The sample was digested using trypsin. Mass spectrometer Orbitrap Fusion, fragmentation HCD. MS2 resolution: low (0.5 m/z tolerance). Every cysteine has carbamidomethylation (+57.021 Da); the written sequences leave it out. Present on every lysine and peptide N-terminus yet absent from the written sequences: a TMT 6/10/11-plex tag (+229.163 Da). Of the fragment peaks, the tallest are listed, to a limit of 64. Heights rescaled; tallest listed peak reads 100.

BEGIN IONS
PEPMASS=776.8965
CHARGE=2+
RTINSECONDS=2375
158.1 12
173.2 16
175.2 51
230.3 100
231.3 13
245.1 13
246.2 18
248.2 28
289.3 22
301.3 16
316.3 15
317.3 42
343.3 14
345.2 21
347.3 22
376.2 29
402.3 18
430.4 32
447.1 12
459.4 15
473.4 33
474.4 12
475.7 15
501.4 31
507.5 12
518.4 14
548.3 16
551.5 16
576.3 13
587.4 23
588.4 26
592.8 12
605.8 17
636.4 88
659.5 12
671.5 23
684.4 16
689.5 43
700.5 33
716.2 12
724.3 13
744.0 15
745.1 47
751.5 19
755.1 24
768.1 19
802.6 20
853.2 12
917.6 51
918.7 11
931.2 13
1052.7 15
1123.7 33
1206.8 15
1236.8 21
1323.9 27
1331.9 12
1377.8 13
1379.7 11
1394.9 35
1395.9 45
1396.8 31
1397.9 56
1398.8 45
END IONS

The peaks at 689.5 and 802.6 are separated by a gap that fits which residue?
It works out to 113.1, which fits leucine or isoleucine (L/I) (residue mass 113.1).

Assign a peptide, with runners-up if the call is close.
SLASTLDCETAR
Confidence: 99%

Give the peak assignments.
y1-NH3 (158.1), y1 (175.2), y2 (246.2), a1 (289.3), b1 (317.3), y3 (347.3), y6²⁺ (376.2), a2 (402.3), b2 (430.4), a3 (473.4), b3 (501.4), b4 (588.4), y5 (636.4), b5-H2O (671.5), b5 (689.5), y6 (751.5), precursor-H2O²⁺ (768.1), b6 (802.6), b7 (917.6), b7 iso1 (918.7), y9 (1052.7), y10 (1123.7), b9 (1206.8), y11 (1236.8)

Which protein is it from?
Spindle and kinetochore-associated protein 3 (SKA3, Q8IX90), residues 13 to 24.